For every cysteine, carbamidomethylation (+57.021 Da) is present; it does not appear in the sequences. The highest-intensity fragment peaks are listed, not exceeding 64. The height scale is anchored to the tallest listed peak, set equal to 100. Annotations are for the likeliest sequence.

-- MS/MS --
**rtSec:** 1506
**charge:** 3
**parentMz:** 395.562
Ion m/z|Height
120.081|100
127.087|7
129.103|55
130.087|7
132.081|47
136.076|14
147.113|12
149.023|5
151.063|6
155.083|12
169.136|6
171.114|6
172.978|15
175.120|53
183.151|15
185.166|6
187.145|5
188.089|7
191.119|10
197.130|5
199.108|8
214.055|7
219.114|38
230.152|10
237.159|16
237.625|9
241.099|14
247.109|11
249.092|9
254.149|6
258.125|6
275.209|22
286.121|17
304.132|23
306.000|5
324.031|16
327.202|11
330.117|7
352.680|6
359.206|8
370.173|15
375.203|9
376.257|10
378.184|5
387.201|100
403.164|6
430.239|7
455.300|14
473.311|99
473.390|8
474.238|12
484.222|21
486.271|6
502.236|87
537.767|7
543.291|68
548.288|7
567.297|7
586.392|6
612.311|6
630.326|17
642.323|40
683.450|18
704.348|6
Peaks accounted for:
mz,ion
473.311,y4
502.236,b5
129.103,y1-18
275.209,y2
484.222,b5-18
683.450,y6
237.159,y4(2+)
455.300,y4-18
147.113,y1
474.238,a5
327.202,internal PTK
376.257,y3
249.092,b2
130.087,y1-17
403.164,b4
586.392,y5
254.149,internal GPV
Best hit: TM[+15.9949]GPVPLPTKK
Confidence: secure, 99%
Chemical formula: C53H93N13O15S; Monoisotopic mass: 1183.6635 Da; Share of listed intensity explained: 34%; Protein: Small ribosomal subunit protein uS10c (RPS10, Q9LK61); Neutral mass: 1183.664 Da; Stretches of unproven order: T1-M2, G3-P4

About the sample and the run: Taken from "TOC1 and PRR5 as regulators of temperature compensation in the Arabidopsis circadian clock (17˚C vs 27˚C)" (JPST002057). The sample was taken from Arabidopsis thaliana. Digested with trypsin. Peptides were fragmented with HCD and the spectra were recorded on Orbitrap Exploris 480.